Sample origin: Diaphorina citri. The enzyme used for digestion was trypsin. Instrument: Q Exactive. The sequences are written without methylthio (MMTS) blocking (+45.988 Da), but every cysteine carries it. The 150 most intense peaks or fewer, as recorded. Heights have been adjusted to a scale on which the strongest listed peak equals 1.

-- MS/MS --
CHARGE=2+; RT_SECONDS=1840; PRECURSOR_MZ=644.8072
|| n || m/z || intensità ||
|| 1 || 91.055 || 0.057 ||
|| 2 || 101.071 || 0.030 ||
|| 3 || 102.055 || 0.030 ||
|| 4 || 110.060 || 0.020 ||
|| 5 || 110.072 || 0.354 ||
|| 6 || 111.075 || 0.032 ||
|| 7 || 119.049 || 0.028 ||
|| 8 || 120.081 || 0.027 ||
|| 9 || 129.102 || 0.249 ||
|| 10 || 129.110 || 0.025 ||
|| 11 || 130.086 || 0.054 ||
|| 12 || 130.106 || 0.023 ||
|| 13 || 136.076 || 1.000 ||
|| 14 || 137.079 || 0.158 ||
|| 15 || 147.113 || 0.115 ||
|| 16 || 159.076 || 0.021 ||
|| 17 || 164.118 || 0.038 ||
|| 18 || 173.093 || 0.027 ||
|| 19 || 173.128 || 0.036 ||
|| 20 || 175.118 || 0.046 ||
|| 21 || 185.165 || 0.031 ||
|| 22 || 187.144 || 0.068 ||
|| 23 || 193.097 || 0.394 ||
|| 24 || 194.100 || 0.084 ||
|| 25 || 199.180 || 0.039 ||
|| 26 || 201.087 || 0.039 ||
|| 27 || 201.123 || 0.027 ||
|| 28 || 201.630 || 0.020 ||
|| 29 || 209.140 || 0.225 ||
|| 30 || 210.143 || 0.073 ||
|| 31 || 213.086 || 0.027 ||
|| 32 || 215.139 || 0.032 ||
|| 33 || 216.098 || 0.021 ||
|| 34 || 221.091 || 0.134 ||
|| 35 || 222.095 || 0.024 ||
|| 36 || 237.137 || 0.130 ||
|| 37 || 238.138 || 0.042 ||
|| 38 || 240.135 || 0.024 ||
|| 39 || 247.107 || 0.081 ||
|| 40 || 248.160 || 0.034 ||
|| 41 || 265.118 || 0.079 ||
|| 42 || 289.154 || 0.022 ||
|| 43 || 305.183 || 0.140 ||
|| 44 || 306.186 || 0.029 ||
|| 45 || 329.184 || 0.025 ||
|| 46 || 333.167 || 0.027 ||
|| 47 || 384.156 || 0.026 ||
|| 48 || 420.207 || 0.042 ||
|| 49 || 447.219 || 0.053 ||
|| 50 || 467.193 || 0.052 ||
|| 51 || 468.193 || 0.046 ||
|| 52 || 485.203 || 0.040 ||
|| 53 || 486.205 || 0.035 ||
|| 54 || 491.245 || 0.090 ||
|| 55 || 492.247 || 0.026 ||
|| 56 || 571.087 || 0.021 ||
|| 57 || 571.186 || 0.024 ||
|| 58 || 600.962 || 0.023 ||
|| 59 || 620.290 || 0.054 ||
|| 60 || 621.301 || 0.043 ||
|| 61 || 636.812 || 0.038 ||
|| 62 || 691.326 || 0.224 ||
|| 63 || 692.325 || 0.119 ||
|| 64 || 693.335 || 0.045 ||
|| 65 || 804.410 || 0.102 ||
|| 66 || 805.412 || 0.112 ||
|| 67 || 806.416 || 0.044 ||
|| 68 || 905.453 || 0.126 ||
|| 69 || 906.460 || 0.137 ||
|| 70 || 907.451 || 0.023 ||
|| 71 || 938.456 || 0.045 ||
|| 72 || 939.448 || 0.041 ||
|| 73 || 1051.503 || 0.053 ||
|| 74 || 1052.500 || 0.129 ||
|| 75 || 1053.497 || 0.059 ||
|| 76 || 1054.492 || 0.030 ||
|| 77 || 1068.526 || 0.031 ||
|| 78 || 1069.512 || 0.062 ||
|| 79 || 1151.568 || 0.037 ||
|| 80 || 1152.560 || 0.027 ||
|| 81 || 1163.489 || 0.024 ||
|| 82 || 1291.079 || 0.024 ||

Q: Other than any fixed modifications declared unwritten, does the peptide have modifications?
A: No reportable modification.

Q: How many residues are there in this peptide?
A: 12 amino acid residues.

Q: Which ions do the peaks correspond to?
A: y1+ (147.11), y2+ (248.16), y3+ (305.18), y4+ (420.21), y5+ (491.25), y6+ (620.29), y7+ (691.33), y8+ (804.41), y9+ (905.45), y10+ (1068.53), b2+ (221.09), b3+ (384.16), b4+ (485.20), y1-H2O+ (129.10), y1-NH3+ (130.09), y10-NH3+ (1051.50), b4-H2O+ (467.19), a2+ (193.10), GT internal (159.08), AE-CO internal (173.09), TL-CO internal (187.14), AE internal (201.09), TL internal (215.14), YT-H2O internal (247.11), YT internal (265.12), immonium E (102.06), immonium Y (136.08), y1-H2O+ iso1 (130.11), immonium Y iso1 (137.08), a2+ iso1 (194.10), b2+ iso1 (222.10), y3+ iso1 (306.19), y5+ iso1 (492.25), y7+ iso1 (692.33), y7+ iso2 (693.34), y9+ iso1 (906.46)

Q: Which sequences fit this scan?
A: GYYTLAEADGTK
Chance of being right: 0.99

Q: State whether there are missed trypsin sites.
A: No missed cleavages.

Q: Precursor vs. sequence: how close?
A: We calculate m/z 644.8064, so the error is +1.2 ppm.

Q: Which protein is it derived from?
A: DNA-directed RNA polymerase II subunit RPB1-like (LOC103523062, A0A3Q0JP81), residues 101 to 112 (other genes whose proteins hold it: 2).